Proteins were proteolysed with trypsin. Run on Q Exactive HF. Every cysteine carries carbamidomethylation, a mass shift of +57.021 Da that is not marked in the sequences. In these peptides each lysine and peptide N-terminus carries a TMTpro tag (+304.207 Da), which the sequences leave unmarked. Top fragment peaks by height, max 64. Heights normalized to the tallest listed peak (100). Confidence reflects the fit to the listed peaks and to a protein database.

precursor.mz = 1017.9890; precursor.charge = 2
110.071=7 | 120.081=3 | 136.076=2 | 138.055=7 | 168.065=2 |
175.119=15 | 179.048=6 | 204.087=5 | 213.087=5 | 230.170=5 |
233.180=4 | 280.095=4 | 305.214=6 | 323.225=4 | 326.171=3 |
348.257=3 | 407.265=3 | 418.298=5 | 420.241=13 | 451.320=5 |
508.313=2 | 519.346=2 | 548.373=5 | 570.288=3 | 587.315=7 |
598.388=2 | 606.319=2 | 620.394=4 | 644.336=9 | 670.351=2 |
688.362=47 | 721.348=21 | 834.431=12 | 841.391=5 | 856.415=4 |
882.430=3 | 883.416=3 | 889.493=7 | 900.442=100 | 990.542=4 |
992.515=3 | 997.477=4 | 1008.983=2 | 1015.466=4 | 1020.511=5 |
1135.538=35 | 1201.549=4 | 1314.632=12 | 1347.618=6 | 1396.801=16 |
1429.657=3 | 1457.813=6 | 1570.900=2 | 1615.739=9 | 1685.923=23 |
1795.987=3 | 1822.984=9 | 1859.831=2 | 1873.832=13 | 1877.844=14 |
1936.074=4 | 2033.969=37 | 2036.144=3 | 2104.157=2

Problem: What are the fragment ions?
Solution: y1 at 175.119, y5 at 587.315, y6 at 688.362, y8 at 900.442, y9 at 1015.466, y10 at 1201.549, y11 at 1314.632, y12 at 1429.657, y13 at 1615.739, b1 at 420.241, b2 at 606.319, b3 at 721.348, b4 at 834.431, b5 at 1020.511, b6 at 1135.538, b8 at 1347.618, y5-NH3 at 570.288, y6-H2O at 670.351, y8-H2O at 882.430, y8-NH3 at 883.416, a5 at 992.515, prec-H2O^2 at 1008.983, DP internal at 213.087, whole tag at 305.214

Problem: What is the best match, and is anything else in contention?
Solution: DWDLWDPDTPLSDR
P(correct): 99%
Other possibilities: none in contention